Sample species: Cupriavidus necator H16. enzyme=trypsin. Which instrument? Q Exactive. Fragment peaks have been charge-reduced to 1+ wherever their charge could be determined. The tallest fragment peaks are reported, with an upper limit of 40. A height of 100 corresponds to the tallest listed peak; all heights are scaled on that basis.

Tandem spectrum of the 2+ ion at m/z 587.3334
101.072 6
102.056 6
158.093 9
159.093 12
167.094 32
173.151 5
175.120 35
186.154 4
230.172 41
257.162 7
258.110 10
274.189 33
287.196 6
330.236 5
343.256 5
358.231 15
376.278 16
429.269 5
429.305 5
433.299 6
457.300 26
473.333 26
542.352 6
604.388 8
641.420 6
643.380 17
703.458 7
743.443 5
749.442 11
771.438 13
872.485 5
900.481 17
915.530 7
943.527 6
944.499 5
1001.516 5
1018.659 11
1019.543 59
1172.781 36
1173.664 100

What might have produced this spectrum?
{"[TMT6plex]-GAVWQEVR": 0.99}

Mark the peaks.
101.072 is immonium Q; 102.056 is immonium E; 158.093 is y1-NH3; 159.093 is immonium W; 175.120 is y1; 230.172 is whole tag; 257.162 is y2-NH3; 274.189 is y2; 287.196 is b1; 330.236 is a2; 358.231 is b2; 429.305 is a3; 457.300 is b3; 643.380 is b4; 743.443 is a5; 771.438 is b5; 872.485 is a6; 900.481 is b6; 1173.664 is p

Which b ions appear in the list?
b1, b2, b3, b4, b5 and b6.

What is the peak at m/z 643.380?
That's b4 at m/z 643.380, in other words the first 4 residues (GAVW), charge 1+.

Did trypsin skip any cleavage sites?
No missed cleavages.

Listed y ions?
y1 and y2.